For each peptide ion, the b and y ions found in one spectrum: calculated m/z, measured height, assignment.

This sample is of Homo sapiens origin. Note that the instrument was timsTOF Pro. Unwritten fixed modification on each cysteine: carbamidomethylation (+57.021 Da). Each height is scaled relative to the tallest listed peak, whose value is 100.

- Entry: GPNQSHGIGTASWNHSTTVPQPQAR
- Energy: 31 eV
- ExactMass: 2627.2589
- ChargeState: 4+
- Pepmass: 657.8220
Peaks
	m/z: 236.14; Int: 38 y4++
	m/z: 348.69; Int: 55 y6++
	m/z: 374.21; Int: 46 y3
	m/z: 471.27; Int: 81 y4
	m/z: 484.22; Int: 53 b5
	m/z: 554.26; Int: 18 b12++
	m/z: 599.33; Int: 51 y5
	m/z: 621.27; Int: 24 b6
	m/z: 696.38; Int: 100 y6
	m/z: 791.38; Int: 36 b8
	m/z: 795.45; Int: 26 y7
	m/z: 840.42; Int: 38 y15++
	m/z: 848.40; Int: 39 b9
	m/z: 917.42; Int: 50 b18++
	m/z: 919.45; Int: 60 y17++
	m/z: 949.45; Int: 40 b10
	m/z: 966.95; Int: 4 b19++
	m/z: 975.99; Int: 34 y18++
	m/z: 997.54; Int: 19 y9
	m/z: 1084.57; Int: 16 y10

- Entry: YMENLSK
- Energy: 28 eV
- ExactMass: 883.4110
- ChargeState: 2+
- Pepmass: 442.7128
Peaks
	m/z: 295.11; Int: 58 b2
	m/z: 347.23; Int: 48 y3
	m/z: 461.27; Int: 62 y4
	m/z: 590.31; Int: 100 y5
	m/z: 721.35; Int: 79 y6

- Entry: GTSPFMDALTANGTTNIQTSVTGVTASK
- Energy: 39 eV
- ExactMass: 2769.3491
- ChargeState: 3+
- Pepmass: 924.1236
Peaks
	m/z: 305.18; Int: 38 y3
	m/z: 406.23; Int: 22 y4
	m/z: 621.27; Int: 100 b6
	m/z: 663.37; Int: 63 y7
	m/z: 736.30; Int: 37 b7
	m/z: 849.47; Int: 62 y9
	m/z: 950.52; Int: 53 y10
	m/z: 1021.47; Int: 16 b10
	m/z: 1078.57; Int: 44 y11
	m/z: 1191.66; Int: 37 y12

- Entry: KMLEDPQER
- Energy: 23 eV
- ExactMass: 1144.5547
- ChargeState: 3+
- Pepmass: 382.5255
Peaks
	m/z: 260.14; Int: 64 b2
	m/z: 265.14; Int: 100 y4++
	m/z: 304.16; Int: 72 y2
	m/z: 357.68; Int: 8 b6++
	m/z: 373.23; Int: 71 b3
	m/z: 432.22; Int: 67 y3
	m/z: 502.27; Int: 68 b4
	m/z: 529.27; Int: 78 y4
	m/z: 617.30; Int: 55 b5

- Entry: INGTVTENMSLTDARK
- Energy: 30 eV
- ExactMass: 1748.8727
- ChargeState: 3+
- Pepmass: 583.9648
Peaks
	m/z: 285.16; Int: 27 b3
	m/z: 303.21; Int: 8 y2
	m/z: 374.25; Int: 54 y3
	m/z: 395.72; Int: 29 y7++
	m/z: 485.27; Int: 37 b5
	m/z: 489.28; Int: 25 y4
	m/z: 518.27; Int: 95 y9++
	m/z: 586.32; Int: 31 b6
	m/z: 590.33; Int: 47 y5
	m/z: 633.31; Int: 42 y11++
	m/z: 682.85; Int: 30 y12++
	m/z: 703.41; Int: 30 y6
	m/z: 733.37; Int: 56 y13++
	m/z: 761.88; Int: 69 y14++
	m/z: 790.44; Int: 97 y7
	m/z: 802.39; Int: 24 b15++
	m/z: 818.90; Int: 100 y15++
	m/z: 829.41; Int: 25 b8
	m/z: 921.48; Int: 25 y8
	m/z: 1035.53; Int: 46 y9
	m/z: 1047.48; Int: 29 b10
	m/z: 1164.57; Int: 21 y10
	m/z: 1265.62; Int: 25 y11

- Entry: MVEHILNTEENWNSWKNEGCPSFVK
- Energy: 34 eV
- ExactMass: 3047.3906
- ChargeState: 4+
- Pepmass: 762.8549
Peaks
	m/z: 577.33; Int: 68 y5
	m/z: 723.39; Int: 50 b6
	m/z: 748.85; Int: 32 b12++
	m/z: 776.86; Int: 61 y13++
	m/z: 794.39; Int: 100 y7
	m/z: 837.43; Int: 34 b7
	m/z: 938.48; Int: 28 b8
	m/z: 942.42; Int: 5 b15++
	m/z: 1037.47; Int: 17 y9
	m/z: 1067.52; Int: 30 b9
	m/z: 1196.56; Int: 29 b10
	m/z: 1310.60; Int: 23 b11

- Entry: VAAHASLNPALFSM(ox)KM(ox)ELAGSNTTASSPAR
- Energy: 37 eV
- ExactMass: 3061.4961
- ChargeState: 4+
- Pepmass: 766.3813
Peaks
	m/z: 242.15; Int: 59 b3
	m/z: 343.21; Int: 43 y3
	m/z: 379.21; Int: 31 b4
	m/z: 382.71; Int: 80 b8++
	m/z: 430.24; Int: 82 y4
	m/z: 431.23; Int: 53 b9++
	m/z: 450.25; Int: 66 b5
	m/z: 466.75; Int: 58 b10++
	m/z: 517.27; Int: 93 y5
	m/z: 537.28; Int: 50 b6
	m/z: 588.31; Int: 100 y6
	m/z: 650.36; Int: 33 b7
	m/z: 689.36; Int: 50 y7
	m/z: 764.40; Int: 59 b8
	m/z: 777.91; Int: 61 b15++
	m/z: 790.41; Int: 45 y8
	m/z: 851.43; Int: 46 b16++
	m/z: 904.45; Int: 50 y9
	m/z: 915.95; Int: 75 b17++
	m/z: 932.49; Int: 45 b10
	m/z: 972.49; Int: 60 b18++
	m/z: 991.48; Int: 27 y10
	m/z: 1009.47; Int: 46 y19++
	m/z: 1045.58; Int: 27 b11
	m/z: 1048.50; Int: 44 y11
	m/z: 1066.01; Int: 58 y20++
	m/z: 1119.54; Int: 51 y12
	m/z: 1192.65; Int: 77 b12
	m/z: 1279.68; Int: 62 b13